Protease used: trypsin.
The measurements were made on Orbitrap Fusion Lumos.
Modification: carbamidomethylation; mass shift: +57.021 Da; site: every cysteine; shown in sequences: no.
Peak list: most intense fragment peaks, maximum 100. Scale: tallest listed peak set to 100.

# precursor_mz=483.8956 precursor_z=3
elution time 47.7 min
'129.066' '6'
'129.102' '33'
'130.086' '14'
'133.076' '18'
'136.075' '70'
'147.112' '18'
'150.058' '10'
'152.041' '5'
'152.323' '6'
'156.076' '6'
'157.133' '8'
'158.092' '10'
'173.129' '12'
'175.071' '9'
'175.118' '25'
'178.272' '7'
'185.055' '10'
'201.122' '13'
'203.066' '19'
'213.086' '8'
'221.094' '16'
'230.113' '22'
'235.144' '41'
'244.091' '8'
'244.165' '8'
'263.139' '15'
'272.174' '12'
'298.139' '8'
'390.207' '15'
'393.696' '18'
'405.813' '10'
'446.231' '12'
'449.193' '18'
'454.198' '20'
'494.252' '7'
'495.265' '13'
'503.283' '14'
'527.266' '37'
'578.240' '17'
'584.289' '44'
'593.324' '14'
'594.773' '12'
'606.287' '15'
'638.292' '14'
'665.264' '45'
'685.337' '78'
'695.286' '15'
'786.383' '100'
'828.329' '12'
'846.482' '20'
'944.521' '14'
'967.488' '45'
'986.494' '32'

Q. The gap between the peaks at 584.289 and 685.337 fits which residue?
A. Here the gap is 101.048, a match for threonine (T) with its residue mass of 101.048.

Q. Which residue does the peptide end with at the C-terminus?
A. Arginine, symbol R.

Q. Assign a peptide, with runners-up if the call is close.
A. {"GGFSDSLTTGHAGSR": "99%"}

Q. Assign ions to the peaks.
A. 175.118 = y1; 390.207 = y4; 527.266 = y5; 584.289 = y6; 685.337 = y7; 786.383 = y8; 393.696 = y8++; 986.494 = y10; 158.092 = y1-NH3

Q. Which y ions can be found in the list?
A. y1, y4, y5, y6, y7, y8 and y10.

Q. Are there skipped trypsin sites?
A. Count: 0.